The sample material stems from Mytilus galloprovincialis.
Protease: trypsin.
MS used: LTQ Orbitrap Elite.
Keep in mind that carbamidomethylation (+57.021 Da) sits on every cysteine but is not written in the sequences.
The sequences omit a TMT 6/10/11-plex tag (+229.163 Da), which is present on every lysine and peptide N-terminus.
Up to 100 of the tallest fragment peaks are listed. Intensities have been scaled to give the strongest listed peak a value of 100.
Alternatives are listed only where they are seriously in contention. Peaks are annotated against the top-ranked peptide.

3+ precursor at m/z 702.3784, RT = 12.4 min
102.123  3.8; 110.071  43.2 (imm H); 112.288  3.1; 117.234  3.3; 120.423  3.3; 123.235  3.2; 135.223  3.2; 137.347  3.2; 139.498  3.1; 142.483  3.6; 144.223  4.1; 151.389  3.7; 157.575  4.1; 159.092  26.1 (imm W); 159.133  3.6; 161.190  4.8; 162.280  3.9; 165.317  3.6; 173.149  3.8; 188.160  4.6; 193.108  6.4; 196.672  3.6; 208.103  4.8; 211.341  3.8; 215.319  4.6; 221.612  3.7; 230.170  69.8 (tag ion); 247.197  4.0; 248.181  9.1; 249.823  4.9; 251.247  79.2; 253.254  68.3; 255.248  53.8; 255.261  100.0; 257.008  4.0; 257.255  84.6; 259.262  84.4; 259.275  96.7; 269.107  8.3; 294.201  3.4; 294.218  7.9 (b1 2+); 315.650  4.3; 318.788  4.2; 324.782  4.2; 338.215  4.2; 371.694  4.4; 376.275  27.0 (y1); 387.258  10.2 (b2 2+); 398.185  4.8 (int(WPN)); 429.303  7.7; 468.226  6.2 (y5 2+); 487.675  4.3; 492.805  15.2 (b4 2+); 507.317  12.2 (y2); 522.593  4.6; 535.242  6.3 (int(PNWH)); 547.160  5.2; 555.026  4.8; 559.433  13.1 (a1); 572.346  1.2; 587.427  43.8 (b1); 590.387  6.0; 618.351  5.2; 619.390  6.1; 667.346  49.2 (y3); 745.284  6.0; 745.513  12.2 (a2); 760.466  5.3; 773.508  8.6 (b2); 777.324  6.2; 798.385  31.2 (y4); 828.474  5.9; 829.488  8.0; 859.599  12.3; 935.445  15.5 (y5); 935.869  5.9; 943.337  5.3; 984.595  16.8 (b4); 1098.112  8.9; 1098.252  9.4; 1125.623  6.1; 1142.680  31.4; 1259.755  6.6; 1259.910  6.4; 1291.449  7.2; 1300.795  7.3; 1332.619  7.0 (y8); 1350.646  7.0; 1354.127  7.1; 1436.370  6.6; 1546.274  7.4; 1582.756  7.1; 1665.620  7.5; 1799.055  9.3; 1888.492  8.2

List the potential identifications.
KWPNWHMCMK (firm, 99%)

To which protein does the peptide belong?
Uncharacterized protein (MGAL_10B015329, A0A8B6FEK6), residues 136 to 145.

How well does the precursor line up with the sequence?
Computed m/z 702.3787, giving -0.4 ppm error.